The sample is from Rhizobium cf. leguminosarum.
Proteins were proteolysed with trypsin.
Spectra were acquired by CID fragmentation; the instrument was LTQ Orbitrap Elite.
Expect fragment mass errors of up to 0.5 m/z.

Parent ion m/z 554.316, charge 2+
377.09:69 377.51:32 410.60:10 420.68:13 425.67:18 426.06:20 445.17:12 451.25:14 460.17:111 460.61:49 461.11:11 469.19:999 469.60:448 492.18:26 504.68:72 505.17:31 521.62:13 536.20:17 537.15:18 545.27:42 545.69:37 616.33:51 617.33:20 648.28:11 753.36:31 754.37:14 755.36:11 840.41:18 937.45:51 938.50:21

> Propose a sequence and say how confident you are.
VAPSHGVVVSR
Chance of being right: 0.99

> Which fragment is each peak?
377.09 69 y7++
377.51 32 unassigned
410.60 10 unassigned
420.68 13 unassigned
425.67 18 unassigned
426.06 20 unassigned
445.17 12 unassigned
451.25 14 unassigned
460.17 111 y4
460.61 49 unassigned
461.11 11 unassigned
469.19 999 y9++
469.60 448 unassigned
492.18 26 b5
504.68 72 y10++
505.17 31 unassigned
521.62 13 unassigned
536.20 17 unassigned
537.15 18 unassigned
545.27 42 precursor-H2O++
545.69 37 unassigned
616.33 51 y6
617.33 20 y6 M+1
648.28 11 b7
753.36 31 y7
754.37 14 y7 M+1
755.36 11 unassigned
840.41 18 unassigned
937.45 51 y9
938.50 21 y9 M+1

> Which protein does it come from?
aldehyde dehydrogenase (NAD(+)) (A4U53_14060, A0A179BX35, Rhizobium leguminosarum), residues 37 to 47 (not unique: other genes encoding it, 17).

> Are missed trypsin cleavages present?
No missed sites.